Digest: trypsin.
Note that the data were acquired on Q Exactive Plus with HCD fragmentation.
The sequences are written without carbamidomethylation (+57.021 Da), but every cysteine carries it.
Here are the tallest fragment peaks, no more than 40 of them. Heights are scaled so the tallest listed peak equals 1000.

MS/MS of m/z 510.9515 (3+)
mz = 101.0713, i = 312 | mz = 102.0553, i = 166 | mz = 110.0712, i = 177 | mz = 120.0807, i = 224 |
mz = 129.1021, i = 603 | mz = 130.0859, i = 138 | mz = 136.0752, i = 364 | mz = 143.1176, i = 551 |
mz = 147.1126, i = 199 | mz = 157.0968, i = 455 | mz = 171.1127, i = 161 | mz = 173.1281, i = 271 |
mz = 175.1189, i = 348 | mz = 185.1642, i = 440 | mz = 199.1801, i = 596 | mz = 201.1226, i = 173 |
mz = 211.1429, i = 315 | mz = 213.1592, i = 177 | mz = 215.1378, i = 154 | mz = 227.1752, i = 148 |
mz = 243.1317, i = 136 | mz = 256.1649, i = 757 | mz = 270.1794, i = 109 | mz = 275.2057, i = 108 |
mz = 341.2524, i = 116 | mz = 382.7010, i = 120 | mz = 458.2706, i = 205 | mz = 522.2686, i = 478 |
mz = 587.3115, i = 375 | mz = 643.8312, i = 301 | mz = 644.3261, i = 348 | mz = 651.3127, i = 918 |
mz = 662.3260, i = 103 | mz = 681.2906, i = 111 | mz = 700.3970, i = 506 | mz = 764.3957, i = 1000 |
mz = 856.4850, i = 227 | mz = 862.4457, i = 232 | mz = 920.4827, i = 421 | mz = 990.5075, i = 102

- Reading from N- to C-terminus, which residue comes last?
  K (lysine).

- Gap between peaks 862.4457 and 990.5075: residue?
  The gap amounts to 128.0618; the matching residue is glutamine (Q) at residue mass 128.0586.

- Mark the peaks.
  147.11 -> y1+ +K, 275.21 -> y2+ +K, 662.33 -> y5+ +EEE, 862.45 -> y7+ +SL, 990.51 -> y8+ +Q, 227.18 -> b2+ +LL, 129.10 -> y1-H2O+, 130.09 -> y1-NH3+, 644.33 -> y5-H2O+, 643.83 -> y11-H2O++, 199.18 -> a2+, 101.07 -> Q immonium, 102.06 -> E immonium

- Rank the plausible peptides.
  {"LLQSVQSLEEEKK": 0.99}

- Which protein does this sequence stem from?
  Kinesin motor domain-containing protein (Mp_3g11030, A0AAF6AZK1), residues 1129 to 1141; number of other genes with the same peptide: 1.

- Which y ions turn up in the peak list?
  y1, y2, y5, y7 and y8.

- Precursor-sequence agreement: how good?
  By calculation the m/z is 510.9506, which means an error of +1.7 ppm.

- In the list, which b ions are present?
  b2.